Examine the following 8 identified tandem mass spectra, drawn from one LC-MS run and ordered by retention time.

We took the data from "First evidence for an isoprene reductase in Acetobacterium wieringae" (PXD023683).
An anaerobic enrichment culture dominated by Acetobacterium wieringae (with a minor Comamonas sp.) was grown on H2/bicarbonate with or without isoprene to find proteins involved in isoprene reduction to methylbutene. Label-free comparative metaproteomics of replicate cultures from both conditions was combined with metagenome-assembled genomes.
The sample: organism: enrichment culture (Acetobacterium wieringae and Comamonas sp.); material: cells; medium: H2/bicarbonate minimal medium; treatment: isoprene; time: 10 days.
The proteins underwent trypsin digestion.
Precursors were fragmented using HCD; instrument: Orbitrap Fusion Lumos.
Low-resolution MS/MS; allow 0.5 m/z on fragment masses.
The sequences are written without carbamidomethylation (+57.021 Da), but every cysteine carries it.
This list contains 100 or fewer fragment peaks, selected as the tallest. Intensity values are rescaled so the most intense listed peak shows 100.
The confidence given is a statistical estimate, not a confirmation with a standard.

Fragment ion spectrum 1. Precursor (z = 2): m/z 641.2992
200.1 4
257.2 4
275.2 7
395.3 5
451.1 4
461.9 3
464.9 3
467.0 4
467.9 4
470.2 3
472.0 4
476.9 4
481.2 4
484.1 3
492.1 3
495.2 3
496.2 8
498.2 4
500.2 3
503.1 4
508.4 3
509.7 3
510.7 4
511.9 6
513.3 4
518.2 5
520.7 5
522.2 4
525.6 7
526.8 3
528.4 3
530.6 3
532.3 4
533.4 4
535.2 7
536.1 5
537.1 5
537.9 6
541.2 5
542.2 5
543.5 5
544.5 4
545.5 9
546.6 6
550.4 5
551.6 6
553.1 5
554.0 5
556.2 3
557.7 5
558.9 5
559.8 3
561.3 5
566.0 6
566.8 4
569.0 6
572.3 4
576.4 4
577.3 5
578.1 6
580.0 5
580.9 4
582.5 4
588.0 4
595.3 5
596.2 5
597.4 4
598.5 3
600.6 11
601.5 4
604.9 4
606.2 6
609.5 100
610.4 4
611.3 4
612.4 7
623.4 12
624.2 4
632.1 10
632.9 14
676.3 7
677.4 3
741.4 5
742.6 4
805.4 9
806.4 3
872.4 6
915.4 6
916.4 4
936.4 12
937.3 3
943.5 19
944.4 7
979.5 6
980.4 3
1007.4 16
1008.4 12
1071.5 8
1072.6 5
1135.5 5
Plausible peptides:
* RM(ox)EAGDEMAKK, probability 95%
Annotated peaks:
1007.4 → b9
1008.4 → b9 isotope
936.4 → b8
632.1 → precursor-H2O^2+
805.4 → b7
676.3 → b6
275.2 → y2
1135.5 → b10
561.3 → b5
257.2 → y2-H2O
937.3 → b8 isotope
806.4 → b7 isotope
677.4 → b6 isotope

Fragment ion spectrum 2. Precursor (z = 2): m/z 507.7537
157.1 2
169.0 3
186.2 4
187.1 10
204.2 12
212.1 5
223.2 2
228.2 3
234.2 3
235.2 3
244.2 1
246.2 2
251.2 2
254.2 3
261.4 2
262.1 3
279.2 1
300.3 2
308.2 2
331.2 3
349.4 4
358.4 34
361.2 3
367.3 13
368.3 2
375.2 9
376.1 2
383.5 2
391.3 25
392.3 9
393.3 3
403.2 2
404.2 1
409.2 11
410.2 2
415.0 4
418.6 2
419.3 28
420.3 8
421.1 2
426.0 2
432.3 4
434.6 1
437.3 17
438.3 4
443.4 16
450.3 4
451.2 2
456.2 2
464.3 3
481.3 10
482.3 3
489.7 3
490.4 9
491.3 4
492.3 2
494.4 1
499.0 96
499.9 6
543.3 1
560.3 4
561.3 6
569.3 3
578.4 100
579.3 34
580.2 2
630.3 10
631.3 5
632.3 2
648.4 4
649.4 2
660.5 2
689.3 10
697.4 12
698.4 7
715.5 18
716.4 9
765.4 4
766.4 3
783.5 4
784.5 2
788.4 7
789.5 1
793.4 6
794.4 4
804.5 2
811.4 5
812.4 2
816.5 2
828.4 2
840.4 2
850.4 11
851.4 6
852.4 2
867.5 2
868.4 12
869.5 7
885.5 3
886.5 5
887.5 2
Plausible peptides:
* EGIHPNYGK, probability 99%
Annotated peaks:
578.4 → y5
499.0 → precursor-H2O^2+
579.3 → y5 isotope
358.4 → y6^2+
419.3 → b4-H2O
715.5 → y6
437.3 → b4
443.4 → y8^2+
367.3 → y3
697.4 → y6-H2O
868.4 → b8
204.2 → y2
850.4 → b8-H2O
630.3 → b6-H2O
481.3 → y4
187.1 → b2
716.4 → y6 isotope
420.3 → b4-H2O isotope
869.5 → b8 isotope
793.4 → b7-H2O
561.3 → y5-NH3
648.4 → b6
560.3 → y5-H2O
783.5 → a7
438.3 → b4 isotope
186.2 → y2-H2O
482.3 → y4 isotope
169.0 → b2-H2O
464.3 → y4-NH3
885.5 → y8
828.4 → y7
368.3 → y3 isotope
649.4 → b6 isotope

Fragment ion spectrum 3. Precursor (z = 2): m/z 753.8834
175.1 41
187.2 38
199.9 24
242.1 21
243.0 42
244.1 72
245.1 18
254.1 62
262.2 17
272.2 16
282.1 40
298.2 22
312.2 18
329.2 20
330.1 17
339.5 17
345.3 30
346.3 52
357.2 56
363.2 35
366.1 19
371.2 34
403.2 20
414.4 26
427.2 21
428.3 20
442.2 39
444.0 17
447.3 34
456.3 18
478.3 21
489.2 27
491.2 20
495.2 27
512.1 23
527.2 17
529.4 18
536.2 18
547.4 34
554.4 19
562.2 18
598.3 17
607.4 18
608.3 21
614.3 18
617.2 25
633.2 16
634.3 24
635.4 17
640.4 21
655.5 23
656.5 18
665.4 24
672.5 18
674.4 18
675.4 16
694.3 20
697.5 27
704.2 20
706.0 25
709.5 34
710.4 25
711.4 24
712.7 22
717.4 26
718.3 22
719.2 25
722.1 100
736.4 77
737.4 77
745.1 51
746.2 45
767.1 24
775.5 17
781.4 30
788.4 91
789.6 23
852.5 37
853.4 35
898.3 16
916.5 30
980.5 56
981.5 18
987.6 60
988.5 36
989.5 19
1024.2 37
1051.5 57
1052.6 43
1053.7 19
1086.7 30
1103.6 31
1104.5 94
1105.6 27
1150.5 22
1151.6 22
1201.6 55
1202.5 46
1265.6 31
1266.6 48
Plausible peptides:
* LKDVAQAM(ox)GVDTSR, probability 99%
Annotated peaks:
1051.5 → y10
980.5 → y9
357.2 → b3
745.1 → precursor-H2O^2+
1052.6 → y10 isotope
175.1 → y1
852.5 → y8
363.2 → y3
1265.6 → y12
781.4 → y7
697.5 → y13^2+
634.3 → y6
655.5 → b6
1150.5 → y11
478.3 → y4
242.1 → b2
329.2 → a3
981.5 → y9 isotope
456.3 → b4
527.2 → b5
262.2 → y2

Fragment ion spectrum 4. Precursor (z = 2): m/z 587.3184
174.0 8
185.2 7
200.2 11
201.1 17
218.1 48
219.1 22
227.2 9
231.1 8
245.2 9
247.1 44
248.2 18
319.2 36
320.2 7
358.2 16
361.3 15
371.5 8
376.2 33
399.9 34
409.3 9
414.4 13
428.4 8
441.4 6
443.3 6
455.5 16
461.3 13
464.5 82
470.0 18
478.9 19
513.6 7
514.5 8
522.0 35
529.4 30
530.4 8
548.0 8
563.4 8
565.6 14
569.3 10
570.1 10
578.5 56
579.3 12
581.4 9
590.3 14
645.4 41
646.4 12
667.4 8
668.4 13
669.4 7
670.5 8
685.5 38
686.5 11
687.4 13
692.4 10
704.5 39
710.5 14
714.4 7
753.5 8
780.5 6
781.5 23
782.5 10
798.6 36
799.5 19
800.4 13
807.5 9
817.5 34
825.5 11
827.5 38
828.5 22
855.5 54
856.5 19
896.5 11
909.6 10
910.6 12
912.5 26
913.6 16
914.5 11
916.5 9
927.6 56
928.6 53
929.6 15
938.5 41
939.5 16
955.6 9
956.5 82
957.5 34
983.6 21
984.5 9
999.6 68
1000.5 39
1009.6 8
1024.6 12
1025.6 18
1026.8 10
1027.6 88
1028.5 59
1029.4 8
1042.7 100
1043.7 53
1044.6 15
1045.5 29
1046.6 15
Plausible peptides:
* MDEIRPITAK, probability 99%
Annotated peaks:
1042.7 → y9
1027.6 → b9
464.5 → y8^2+
956.5 → b8
1028.5 → b9 isotope
578.5 → precursor-H2O^2+
927.6 → y8
855.5 → b7
1043.7 → y9 isotope
218.1 → y2
247.1 → b2
938.5 → b8-H2O
645.4 → b5
685.5 → y6
798.6 → y7
319.2 → y3
522.0 → y9^2+
957.5 → b8 isotope
399.9 → y7^2+
376.2 → b3
529.4 → y5
781.5 → y7-NH3
799.5 → y7 isotope
856.5 → b7 isotope
1025.6 → y9-NH3
201.1 → y2-NH3
358.2 → b3-H2O
461.3 → a4
1024.6 → y9-H2O
910.6 → y8-NH3
646.4 → b5 isotope
686.5 → y6 isotope
200.2 → y2-H2O
1026.8 → y9-NH3 isotope
782.5 → y7-NH3 isotope
909.6 → y8-H2O
530.4 → y5 isotope
428.4 → b7^2+
1009.6 → b9-H2O
667.4 → y6-H2O
714.4 → a6
780.5 → y7-H2O

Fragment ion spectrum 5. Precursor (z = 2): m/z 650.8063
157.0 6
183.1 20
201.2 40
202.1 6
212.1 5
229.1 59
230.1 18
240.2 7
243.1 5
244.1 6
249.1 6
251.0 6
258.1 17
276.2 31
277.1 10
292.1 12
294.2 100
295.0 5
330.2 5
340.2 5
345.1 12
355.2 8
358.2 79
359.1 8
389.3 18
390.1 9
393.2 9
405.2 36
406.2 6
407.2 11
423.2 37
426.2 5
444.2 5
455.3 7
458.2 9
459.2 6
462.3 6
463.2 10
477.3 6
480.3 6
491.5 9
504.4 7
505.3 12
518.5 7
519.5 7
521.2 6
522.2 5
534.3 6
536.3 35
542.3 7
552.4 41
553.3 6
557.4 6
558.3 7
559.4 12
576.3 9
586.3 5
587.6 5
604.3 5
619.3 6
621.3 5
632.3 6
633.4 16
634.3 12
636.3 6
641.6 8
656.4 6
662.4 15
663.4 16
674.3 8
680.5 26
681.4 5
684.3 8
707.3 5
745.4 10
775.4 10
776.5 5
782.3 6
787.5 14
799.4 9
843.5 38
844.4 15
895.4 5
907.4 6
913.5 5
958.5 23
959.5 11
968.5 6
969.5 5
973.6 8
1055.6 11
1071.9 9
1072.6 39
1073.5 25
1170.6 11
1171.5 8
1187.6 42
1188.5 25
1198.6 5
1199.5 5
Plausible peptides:
* LDNDYQYIEK, probability 99%
Annotated peaks:
229.1 → b2
1187.6 → y9
552.4 → y4
201.2 → a2
1072.6 → y8
843.5 → y6
276.2 → y2
680.5 → y5
1073.5 → y8 isotope
1188.5 → y9 isotope
958.5 → y7
389.3 → y3
258.1 → y2-H2O
663.4 → y5-NH3
662.4 → y5-H2O
844.4 → y6 isotope
959.5 → y7 isotope
1170.6 → y9-NH3
458.2 → b4
1171.5 → y9-NH3 isotope
534.3 → y4-H2O
553.3 → y4 isotope
621.3 → b5
681.4 → y5 isotope
604.3 → b5-NH3
895.4 → b7-NH3

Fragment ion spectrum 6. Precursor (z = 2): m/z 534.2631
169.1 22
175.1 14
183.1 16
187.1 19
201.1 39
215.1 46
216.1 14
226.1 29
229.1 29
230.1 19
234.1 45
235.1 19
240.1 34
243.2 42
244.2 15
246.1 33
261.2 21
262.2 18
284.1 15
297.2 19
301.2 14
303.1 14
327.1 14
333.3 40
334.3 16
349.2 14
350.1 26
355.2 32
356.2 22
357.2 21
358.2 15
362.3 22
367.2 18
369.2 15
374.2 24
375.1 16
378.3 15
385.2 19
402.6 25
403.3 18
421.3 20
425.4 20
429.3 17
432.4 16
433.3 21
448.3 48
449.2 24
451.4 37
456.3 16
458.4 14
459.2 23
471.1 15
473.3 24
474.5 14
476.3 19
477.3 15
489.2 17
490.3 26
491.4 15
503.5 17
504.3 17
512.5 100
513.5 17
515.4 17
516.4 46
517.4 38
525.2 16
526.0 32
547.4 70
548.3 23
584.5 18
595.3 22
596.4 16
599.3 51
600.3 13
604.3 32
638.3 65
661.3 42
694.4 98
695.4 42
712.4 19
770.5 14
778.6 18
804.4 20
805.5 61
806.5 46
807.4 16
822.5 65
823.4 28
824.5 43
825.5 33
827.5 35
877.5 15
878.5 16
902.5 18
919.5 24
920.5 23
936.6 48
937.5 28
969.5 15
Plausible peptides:
* MNQFVDVSK, probability 99%
Annotated peaks:
694.4 → y6
547.4 → y5
822.5 → y7
448.3 → y4
936.6 → y8
234.1 → y2
695.4 → y6 isotope
333.3 → y3
246.1 → b2
229.1 → b2-NH3
937.5 → y8 isotope
823.4 → y7 isotope
919.5 → y8-NH3
374.2 → b3
548.3 → y5 isotope
804.4 → y7-H2O
504.3 → b4-NH3

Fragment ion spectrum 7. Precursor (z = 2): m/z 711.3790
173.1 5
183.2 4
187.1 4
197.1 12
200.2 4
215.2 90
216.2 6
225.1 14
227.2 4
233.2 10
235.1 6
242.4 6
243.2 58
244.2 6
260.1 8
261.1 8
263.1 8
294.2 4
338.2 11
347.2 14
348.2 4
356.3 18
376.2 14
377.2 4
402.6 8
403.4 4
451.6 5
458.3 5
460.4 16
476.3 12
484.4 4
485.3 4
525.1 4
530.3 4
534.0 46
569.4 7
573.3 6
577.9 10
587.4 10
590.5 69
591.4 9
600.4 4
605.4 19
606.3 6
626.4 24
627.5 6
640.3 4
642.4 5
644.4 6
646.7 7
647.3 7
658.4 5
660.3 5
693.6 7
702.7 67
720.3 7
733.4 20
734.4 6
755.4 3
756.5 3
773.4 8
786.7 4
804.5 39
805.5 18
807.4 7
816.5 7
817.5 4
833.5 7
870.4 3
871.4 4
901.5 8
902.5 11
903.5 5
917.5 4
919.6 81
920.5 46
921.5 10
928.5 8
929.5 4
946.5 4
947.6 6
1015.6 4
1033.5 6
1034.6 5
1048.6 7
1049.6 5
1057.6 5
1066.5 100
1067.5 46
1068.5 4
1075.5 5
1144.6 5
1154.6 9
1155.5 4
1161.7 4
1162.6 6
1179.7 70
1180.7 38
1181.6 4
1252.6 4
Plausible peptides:
* EILFDAKEESLK, probability 99%
Annotated peaks:
1066.5 → y9
215.2 → a2
919.6 → y8
1179.7 → y10
590.5 → y10^2+
702.7 → precursor-H2O^2+
243.2 → b2
534.0 → y9^2+
1067.5 → y9 isotope
920.5 → y8 isotope
804.5 → y7
1180.7 → y10 isotope
733.4 → y6
605.4 → y5
356.3 → b3
805.5 → y7 isotope
460.4 → y8^2+
225.1 → b2-H2O
347.2 → y3
476.3 → y4
902.5 → y8-NH3
338.2 → b3-H2O
587.4 → y5-H2O
928.5 → b8-H2O
260.1 → y2
901.5 → y8-H2O
1048.6 → y9-H2O
734.4 → y6 isotope
606.3 → y5 isotope
458.3 → y4-H2O
903.5 → y8-NH3 isotope
1075.5 → b9
1057.6 → b9-H2O
1144.6 → b10-H2O
1161.7 → y10-H2O
600.4 → b5-H2O
485.3 → b4-H2O
817.5 → b7
946.5 → b8

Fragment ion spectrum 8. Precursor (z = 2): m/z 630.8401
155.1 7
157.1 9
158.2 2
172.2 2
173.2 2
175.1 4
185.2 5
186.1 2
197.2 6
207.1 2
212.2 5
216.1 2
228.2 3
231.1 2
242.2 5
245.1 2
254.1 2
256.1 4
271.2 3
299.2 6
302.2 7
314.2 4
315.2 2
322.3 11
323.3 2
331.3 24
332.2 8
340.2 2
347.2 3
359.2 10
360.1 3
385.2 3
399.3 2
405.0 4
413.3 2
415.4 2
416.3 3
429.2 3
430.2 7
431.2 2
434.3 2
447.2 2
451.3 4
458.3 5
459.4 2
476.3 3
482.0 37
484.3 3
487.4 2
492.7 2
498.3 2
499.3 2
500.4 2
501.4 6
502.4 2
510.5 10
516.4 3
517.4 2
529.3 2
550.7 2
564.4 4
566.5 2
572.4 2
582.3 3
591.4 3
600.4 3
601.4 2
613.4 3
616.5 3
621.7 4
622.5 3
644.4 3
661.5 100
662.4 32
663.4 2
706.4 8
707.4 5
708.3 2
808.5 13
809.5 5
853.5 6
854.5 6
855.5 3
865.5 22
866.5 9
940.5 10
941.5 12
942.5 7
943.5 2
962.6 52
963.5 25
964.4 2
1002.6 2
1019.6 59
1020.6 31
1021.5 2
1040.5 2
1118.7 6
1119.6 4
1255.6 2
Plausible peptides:
* AAVGPGFPIEFR, probability 99%
Annotated peaks:
661.5 → y5
1019.6 → y9
962.6 → y8
482.0 → y8^2+
662.4 → y5 isotope
1020.6 → y9 isotope
963.5 → y8 isotope
865.5 → y7
808.5 → y6
322.3 → y2
510.5 → y9^2+
157.1 → y1-H2O
866.5 → y7 isotope
1118.7 → y10
299.2 → b4
242.2 → b3
809.5 → y6 isotope
564.4 → y4
451.3 → y3
175.1 → y1
1119.6 → y10 isotope
644.4 → y5-NH3
271.2 → a4
582.3 → b7-H2O
600.4 → b7
1002.6 → y9-NH3
572.4 → a7